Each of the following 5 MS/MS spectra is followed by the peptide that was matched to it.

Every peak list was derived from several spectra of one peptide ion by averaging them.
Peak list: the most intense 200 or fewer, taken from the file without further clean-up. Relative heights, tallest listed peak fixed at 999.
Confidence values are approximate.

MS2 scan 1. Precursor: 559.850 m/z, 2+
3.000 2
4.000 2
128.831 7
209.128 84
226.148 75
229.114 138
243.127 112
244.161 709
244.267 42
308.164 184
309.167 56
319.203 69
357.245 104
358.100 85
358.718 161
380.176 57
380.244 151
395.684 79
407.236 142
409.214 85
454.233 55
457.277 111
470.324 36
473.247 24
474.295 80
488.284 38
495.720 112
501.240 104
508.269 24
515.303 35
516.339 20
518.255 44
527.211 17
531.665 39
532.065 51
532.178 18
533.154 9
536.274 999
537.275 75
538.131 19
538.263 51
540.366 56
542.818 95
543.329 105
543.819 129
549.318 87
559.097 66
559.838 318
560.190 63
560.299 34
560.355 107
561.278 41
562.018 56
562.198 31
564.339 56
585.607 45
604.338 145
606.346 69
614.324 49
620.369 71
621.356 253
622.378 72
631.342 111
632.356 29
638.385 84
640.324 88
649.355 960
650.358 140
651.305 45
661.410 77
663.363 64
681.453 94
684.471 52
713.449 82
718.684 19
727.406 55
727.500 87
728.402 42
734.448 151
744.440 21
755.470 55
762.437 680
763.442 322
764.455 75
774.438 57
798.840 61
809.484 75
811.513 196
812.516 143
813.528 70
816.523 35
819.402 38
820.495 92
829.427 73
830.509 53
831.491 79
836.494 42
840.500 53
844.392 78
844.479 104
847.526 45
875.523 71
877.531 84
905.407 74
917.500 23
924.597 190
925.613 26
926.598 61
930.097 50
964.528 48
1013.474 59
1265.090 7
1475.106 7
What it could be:
1) GHLVEIILPK | 99%
Modifications: none
Chemical formula: C53H91N13O13
Order not fixed by the main ion series: G1-H2, P9-K10
Assignments: y2 = 244.161, y3 = 357.245, y4 = 470.324, y7 = 811.513, y8 = 924.597, b3 = 308.164, b4 = 407.236, b5 = 536.274, b6 = 649.355, b7 = 762.437, b8 = 875.523, y2-H2O = 226.148, b6-H2O = 631.342, a6 = 621.356, a7 = 734.448, a8 = 847.526, parent^2+ = 559.838, int(VE) = 229.114, int(EI) = 243.127, b3 isotope = 309.167, b5 isotope = 537.275, b6-H2O isotope = 632.356, b6 isotope = 650.358, b7 isotope = 763.442, b7 2nd isotope = 764.455, y7 isotope = 812.516, y7 2nd isotope = 813.528, y8 isotope = 925.613

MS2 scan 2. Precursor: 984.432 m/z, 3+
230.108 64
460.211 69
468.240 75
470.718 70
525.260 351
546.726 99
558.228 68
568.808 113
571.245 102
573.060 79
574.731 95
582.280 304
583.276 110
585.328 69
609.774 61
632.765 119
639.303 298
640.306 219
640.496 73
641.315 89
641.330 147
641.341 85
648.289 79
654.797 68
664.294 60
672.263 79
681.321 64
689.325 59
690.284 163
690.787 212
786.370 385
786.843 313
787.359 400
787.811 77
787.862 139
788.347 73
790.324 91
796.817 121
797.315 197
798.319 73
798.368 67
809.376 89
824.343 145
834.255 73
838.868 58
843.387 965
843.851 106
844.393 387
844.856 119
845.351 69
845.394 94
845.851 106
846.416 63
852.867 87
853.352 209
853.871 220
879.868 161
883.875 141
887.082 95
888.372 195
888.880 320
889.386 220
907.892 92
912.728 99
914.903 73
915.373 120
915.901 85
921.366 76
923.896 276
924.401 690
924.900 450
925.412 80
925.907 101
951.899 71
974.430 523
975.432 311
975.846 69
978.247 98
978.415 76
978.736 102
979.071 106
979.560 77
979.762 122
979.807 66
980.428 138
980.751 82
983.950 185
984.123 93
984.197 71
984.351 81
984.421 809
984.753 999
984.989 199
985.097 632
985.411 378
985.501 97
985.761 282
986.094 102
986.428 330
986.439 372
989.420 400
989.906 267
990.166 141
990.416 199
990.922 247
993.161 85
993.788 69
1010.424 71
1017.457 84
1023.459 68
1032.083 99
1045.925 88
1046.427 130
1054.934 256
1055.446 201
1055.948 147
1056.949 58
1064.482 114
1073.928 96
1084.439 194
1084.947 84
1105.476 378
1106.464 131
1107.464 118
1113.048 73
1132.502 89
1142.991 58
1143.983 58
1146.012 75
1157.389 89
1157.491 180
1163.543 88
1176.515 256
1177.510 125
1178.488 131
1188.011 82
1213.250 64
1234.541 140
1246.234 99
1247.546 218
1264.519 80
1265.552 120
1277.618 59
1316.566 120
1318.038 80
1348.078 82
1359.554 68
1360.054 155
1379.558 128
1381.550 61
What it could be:
1) EQATQHEPEDVDPDIAAMMGFGGFGSSK | 90%
Modifications: none
Chemical formula: C125H187N33O46S2
Order not fixed by the main ion series: E1-E7, P8-V11, P13-I15, F24-S26, S27-K28
Assignments: y5 = 525.260, y6 = 582.280, y7 = 639.303, y8 = 786.370, y9 = 843.387, y10 = 974.430, y11 = 1105.476, y12 = 1176.515, y13 = 1247.546, y16^2+ = 786.843, y21^2+ = 1064.482, b7 = 824.343, b11 = 1264.519, b11^2+ = 632.765, b12 = 1379.558, b12^2+ = 690.284, b15^2+ = 852.867, b16^2+ = 888.372, b17^2+ = 923.896, b18^2+ = 989.420, b19^2+ = 1054.934, b26^2+ = 1359.554, b10-NH3^2+ = 574.731, b14-NH3^2+ = 787.811, b15-H2O^2+ = 843.851, b16-NH3^2+ = 879.868, b17-H2O^2+ = 914.903, b17-NH3^2+ = 915.373, b18-H2O^2+ = 980.428, b19-H2O^2+ = 1045.925, b19-NH3^2+ = 1046.427, a2 = 230.108, parent-H2O^3+ = 978.415, parent-NH3^3+ = 978.736, parent^3+ = 984.421, int(PDIAA) = 468.240, y6 isotope = 583.276, y7 isotope = 640.306, y7 2nd isotope = 641.315, b12^2+ isotope = 690.787, y9 isotope = 844.393, y9 2nd isotope = 845.394, b16^2+ isotope = 888.880, b16^2+ 2nd isotope = 889.386, y10 isotope = 975.432, parent-NH3^3+ isotope = 979.071, parent^3+ isotope = 984.753, parent^3+ 2nd isotope = 985.097, b18^2+ isotope = 989.906, b18^2+ 2nd isotope = 990.416, b18^2+ 3rd isotope = 990.922, b19^2+ isotope = 1055.446, b19^2+ 2nd isotope = 1055.948, y11 isotope = 1106.464, y11 2nd isotope = 1107.464, y12 isotope = 1177.510, b26^2+ isotope = 1360.054

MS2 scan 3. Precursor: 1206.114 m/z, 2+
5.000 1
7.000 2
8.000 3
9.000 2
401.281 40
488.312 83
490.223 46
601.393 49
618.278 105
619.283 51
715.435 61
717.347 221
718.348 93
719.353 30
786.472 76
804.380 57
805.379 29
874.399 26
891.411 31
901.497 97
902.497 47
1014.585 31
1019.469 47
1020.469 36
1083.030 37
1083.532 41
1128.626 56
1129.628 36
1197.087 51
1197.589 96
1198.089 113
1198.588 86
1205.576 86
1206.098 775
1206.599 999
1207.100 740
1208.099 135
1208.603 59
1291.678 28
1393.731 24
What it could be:
1) FVNEQVSSQTYNLDANLSLLR | 99%
Modifications: none
Chemical formula: C105H167N29O36
Order not fixed by the main ion series: F1-V2, N3-E4, L19-R21
Assignments: y3 = 401.281, y4 = 488.312, y5 = 601.393, y6 = 715.435, y7 = 786.472, y8 = 901.497, y9 = 1014.585, y10 = 1128.626, y11 = 1291.678, y19^2+ = 1083.030, b4 = 490.223, b5 = 618.278, b6 = 717.347, b7 = 804.380, b8 = 891.411, b9 = 1019.469, parent-H2O^2+ = 1197.087, parent-NH3^2+ = 1197.589, parent^2+ = 1206.098, b5 isotope = 619.283, b6 isotope = 718.348, b6 2nd isotope = 719.353, b7 isotope = 805.379, y8 isotope = 902.497, b9 isotope = 1020.469, y19^2+ isotope = 1083.532, y10 isotope = 1129.628, parent-NH3^2+ isotope = 1198.089, parent-NH3^2+ 2nd isotope = 1198.588, parent^2+ isotope = 1206.599, parent^2+ 2nd isotope = 1207.100

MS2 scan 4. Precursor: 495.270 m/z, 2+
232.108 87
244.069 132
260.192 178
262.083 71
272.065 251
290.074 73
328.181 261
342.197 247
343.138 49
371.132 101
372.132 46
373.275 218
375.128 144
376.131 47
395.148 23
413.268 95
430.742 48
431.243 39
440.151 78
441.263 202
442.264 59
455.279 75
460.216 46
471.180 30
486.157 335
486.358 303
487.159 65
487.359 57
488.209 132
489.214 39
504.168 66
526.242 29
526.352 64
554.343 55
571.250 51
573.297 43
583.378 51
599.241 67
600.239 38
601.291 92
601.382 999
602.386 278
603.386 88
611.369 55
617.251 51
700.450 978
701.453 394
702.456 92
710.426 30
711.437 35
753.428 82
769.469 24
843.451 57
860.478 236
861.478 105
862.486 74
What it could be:
1) EC[Carbamidomethyl]VDLLLK | 99%
Modifications: carbamidomethylation on C2
Chemical formula: C43H76N10O14S
Order not fixed by the main ion series: L7-K8
Assignments: y2 = 260.192, y3 = 373.275, y4 = 486.358, y5 = 601.382, y6 = 700.450, y7 = 860.478, y7^2+ = 430.742, b2 = 290.074, b4 = 504.168, b5 = 617.251, y5-H2O = 583.378, y7-NH3 = 843.451, b2-H2O = 272.065, b3-H2O = 371.132, b4-H2O = 486.157, b5-H2O = 599.241, a2 = 262.083, int(VDL) = 328.181, int(DLL) = 342.197, int(C[Carbamidomethyl]VD) = 375.128, int(VDLL) = 441.263, int(DLLL) = 455.279, int(C[Carbamidomethyl]VDL) = 488.209, b3-H2O isotope = 372.132, int(C[Carbamidomethyl]VD) isotope = 376.131, y7^2+ isotope = 431.243, int(VDLL) isotope = 442.264, b4-H2O isotope = 487.159, y4 isotope = 487.359, int(C[Carbamidomethyl]VDL) isotope = 489.214, b5-H2O isotope = 600.239, y5 isotope = 602.386, y5 2nd isotope = 603.386, y6 isotope = 701.453, y6 2nd isotope = 702.456, y7 isotope = 861.478, y7 2nd isotope = 862.486

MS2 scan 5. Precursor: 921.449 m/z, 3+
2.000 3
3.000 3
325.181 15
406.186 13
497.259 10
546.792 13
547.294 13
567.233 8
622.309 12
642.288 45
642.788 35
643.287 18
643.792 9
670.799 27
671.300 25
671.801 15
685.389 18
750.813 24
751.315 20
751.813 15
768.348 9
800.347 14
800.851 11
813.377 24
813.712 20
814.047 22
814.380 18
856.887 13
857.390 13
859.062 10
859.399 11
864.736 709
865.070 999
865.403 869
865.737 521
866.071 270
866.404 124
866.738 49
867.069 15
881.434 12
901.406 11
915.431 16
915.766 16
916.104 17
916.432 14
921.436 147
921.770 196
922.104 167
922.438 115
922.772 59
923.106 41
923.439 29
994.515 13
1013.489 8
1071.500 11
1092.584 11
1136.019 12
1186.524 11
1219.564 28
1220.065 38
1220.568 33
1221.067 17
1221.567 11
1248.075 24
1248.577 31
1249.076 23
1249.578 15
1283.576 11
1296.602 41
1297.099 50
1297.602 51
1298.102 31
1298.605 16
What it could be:
1) GLPGPAEDSLILVC[Carbamidomethyl]GPPGMMNHISGDK | 99%
Modifications: carbamidomethylation on C14
Chemical formula: C118H192N32O38S3
Order not fixed by the main ion series: G1-L2, P5-E7, S9-I11, P17-M19, M20-I23, S24-K27
Assignments: y4 = 406.186, y8 = 901.406, y11 = 1186.524, y12 = 1283.576, y12^2+ = 642.288, y13^2+ = 670.799, y14^2+ = 750.813, y15^2+ = 800.347, y16^2+ = 856.887, y19^2+ = 1013.489, y23^2+ = 1219.564, y24^2+ = 1248.075, y25^2+ = 1296.602, y25^3+ = 864.736, b4 = 325.181, b7 = 622.309, parent-H2O^3+ = 915.431, parent^3+ = 921.436, int(PGPAED) = 567.233, y12^2+ isotope = 642.788, y12^2+ 2nd isotope = 643.287, y12^2+ 3rd isotope = 643.792, y13^2+ isotope = 671.300, y13^2+ 2nd isotope = 671.801, y14^2+ isotope = 751.315, y14^2+ 2nd isotope = 751.813, y15^2+ isotope = 800.851, y16^2+ isotope = 857.390, y25^3+ isotope = 865.070, y25^3+ 2nd isotope = 865.403, y25^3+ 3rd isotope = 865.737, parent-H2O^3+ isotope = 915.766, parent-H2O^3+ 2nd isotope = 916.104, parent-H2O^3+ 3rd isotope = 916.432, parent^3+ isotope = 921.770, parent^3+ 2nd isotope = 922.104, parent^3+ 3rd isotope = 922.438, y23^2+ isotope = 1220.065, y23^2+ 2nd isotope = 1220.568, y23^2+ 3rd isotope = 1221.067, y24^2+ isotope = 1248.577, y24^2+ 2nd isotope = 1249.076, y24^2+ 3rd isotope = 1249.578, y25^2+ isotope = 1297.099, y25^2+ 2nd isotope = 1297.602, y25^2+ 3rd isotope = 1298.102

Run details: Sample source (organism): Zea mays. The fragments were produced by CID.